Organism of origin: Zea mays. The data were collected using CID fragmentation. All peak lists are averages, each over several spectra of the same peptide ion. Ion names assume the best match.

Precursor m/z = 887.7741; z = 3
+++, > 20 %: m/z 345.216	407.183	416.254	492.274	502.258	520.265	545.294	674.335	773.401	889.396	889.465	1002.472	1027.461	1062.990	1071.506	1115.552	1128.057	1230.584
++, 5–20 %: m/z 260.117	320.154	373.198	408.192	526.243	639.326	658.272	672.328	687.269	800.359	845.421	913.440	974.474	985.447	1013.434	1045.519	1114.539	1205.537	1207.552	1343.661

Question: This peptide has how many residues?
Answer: Residue count: 24.

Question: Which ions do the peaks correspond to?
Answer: 260.117 -> b3, 320.154 -> internal-TAF, 345.216 -> y3, 407.183 -> b4, 408.192 -> b4+i, 416.254 -> y4, 492.274 -> a5, 502.258 -> b5-H2O, 520.265 -> b5, 526.243 -> internal-PLDEA, 545.294 -> y5, 672.328 -> y12(2+), 674.335 -> y6, 773.401 -> y7, 800.359 -> y14-NH3(2+), 845.421 -> b8, 974.474 -> b9, 985.447 -> y9-NH3, 1002.472 -> y9, 1027.461 -> b10-H2O, 1045.519 -> b10, 1062.990 -> y19-NH3(2+), 1071.506 -> y19(2+), 1115.552 -> y10, 1128.057 -> y20(2+), 1205.537 -> b11, 1230.584 -> y11, 1343.661 -> y12

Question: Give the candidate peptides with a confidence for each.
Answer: STAFLPLDEAC(+57.02)LLDIDNVEEAGIR (99%)

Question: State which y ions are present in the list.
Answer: y3, y4, y5, y6, y7, y9, y10, y11, y12, y19 and y20.

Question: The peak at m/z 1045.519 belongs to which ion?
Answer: That peak, m/z 1045.519, is b10: the first 10 residues (STAFLPLDEA), charge 1+.

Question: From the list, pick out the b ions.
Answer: b3, b4, b5, b8, b9, b10 and b11.